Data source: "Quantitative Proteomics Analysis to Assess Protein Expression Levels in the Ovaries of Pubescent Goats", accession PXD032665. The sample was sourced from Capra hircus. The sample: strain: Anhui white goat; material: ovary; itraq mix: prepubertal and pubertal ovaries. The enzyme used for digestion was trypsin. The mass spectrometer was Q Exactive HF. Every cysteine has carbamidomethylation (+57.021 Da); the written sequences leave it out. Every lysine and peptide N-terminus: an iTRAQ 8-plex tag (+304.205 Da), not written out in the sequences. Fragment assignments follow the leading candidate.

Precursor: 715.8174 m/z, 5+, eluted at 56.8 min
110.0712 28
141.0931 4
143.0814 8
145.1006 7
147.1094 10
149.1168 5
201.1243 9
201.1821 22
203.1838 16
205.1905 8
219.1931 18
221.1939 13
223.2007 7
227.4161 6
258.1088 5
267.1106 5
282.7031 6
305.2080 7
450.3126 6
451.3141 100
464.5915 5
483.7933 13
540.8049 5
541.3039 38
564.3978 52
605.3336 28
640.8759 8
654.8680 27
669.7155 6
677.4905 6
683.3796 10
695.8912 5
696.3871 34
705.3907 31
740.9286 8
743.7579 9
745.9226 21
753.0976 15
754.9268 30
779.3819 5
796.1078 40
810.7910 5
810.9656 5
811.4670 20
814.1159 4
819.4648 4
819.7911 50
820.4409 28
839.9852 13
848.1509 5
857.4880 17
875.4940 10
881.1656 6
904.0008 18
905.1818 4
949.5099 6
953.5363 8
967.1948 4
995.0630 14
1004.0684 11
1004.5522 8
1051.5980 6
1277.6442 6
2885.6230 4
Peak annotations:
* 451.3141 = y1
* 564.3978 = y2
* 282.7031 = y2^2+
* 677.4905 = y3
* 483.7933 = b3^2+
* 541.3039 = b4^2+
* 605.3336 = b5^2+
* 654.8680 = b6^2+
* 705.3907 = b7^2+
* 754.9268 = b8^2+
* 811.4670 = b9^2+
* 839.9852 = b10^2+
* 875.4940 = b11^2+
* 904.0008 = b12^2+
* 953.5363 = b13^2+
* 1004.0684 = b14^2+
* 753.0976 = b16^3+
* 796.1078 = b17^3+
* 819.7911 = b18^3+
* 857.4880 = b19^3+
* 881.1656 = b20^3+
* 1004.5522 = b24^3+
* 696.3871 = b7-18^2+
* 745.9226 = b8-18^2+
* 995.0630 = b14-18^2+
* 1051.5980 = b15-18^2+
* 143.0814 = internal AA
* 201.1243 = internal VT
* 258.1088 = internal AAD
* 110.0712 = H immonium
* 305.2080 = tag ion
Shortlist: {"NKDDQVTVIGAGVTLHEALAAADLLK": "99%"}
Mods: only the fixed ones
Elemental formula: C137[13C]21H268N41[15N]3O48
Calculated mass: 3574.0498 Da
Mass error: +0.2 ppm
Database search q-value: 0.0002
Organism: Capra hircus
Residues whose order the peaks leave open: N1-D3, L15-H16, A21-D23